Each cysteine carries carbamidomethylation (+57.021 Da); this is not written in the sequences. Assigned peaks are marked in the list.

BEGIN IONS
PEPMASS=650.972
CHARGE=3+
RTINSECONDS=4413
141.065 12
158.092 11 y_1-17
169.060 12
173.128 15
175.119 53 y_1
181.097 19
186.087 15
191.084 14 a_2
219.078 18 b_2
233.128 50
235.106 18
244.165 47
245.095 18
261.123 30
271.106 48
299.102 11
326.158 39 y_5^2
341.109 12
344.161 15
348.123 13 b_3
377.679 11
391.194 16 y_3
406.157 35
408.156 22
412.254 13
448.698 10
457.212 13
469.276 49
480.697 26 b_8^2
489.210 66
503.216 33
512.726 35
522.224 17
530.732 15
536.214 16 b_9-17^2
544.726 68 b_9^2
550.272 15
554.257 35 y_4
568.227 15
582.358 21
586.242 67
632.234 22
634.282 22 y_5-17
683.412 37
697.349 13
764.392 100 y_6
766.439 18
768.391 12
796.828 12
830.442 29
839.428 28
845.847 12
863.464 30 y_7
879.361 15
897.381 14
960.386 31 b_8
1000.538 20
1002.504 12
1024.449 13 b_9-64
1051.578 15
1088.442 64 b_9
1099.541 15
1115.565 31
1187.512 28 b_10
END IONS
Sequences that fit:
1. M(+15.99)AETHPYNQVIPYTDR | near certain
Calculated mass: 1949.8942 Da; Matched intensity: 36%; Cleavages seen: 9 of 15; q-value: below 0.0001; Protein match: NADH-quinone oxidoreductase subunit C/D (nuoC, Q6MIR5)

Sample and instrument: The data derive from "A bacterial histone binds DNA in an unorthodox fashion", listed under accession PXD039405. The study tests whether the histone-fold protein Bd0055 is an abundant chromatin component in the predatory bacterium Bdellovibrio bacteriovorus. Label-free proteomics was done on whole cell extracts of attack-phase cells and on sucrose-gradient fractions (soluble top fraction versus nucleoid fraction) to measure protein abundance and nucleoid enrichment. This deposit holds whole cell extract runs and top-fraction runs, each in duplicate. Conditions of this sample: organism: Bdellovibrio bacteriovorus; material: cells; extract: whole cell extract; method: Q Exactive, HCD, 120 min gradient. Peptides were produced with trypsin as the protease. The peptide ions were fragmented by HCD.